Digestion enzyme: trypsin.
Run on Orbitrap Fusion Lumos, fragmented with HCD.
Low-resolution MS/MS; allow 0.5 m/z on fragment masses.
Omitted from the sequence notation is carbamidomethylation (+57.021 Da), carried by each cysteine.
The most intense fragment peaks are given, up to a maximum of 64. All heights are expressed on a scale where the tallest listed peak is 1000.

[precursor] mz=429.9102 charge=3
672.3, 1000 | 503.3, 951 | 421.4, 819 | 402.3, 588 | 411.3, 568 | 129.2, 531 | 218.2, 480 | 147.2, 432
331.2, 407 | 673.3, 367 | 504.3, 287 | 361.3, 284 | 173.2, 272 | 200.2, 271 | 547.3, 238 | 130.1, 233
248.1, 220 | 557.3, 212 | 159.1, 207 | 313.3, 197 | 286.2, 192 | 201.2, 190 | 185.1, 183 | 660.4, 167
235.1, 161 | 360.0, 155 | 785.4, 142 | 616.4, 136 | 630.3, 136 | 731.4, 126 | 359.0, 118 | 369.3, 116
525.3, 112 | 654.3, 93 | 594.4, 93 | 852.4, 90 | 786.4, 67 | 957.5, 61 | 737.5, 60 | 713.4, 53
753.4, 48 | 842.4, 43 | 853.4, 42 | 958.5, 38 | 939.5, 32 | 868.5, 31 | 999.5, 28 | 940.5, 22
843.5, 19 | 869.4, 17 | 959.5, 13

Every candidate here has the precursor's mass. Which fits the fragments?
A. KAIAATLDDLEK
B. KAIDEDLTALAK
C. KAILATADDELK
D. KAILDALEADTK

Option B. Compare the matched b and y ions: 4 for A, 14 for B, 5 for C and 4 for D.

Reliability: 0.99
Annotation: 672.3 (b6); 503.3 (y5); 402.3 (y4); 129.2 (y1-H2O); 218.2 (y2); 147.2 (y1); 331.2 (y3); 673.3 (b6 isotope); 504.3 (y5 isotope); 200.2 (b2); 557.3 (b5); 313.3 (b3); 785.4 (b7); 616.4 (y6); 731.4 (y7); 654.3 (b6-H2O); 786.4 (b7 isotope); 957.5 (b9); 713.4 (y7-H2O); 842.4 (y8-H2O); 939.5 (b9-H2O); 868.5 (b8-H2O); 940.5 (b9-H2O isotope); 843.5 (y8-H2O isotope)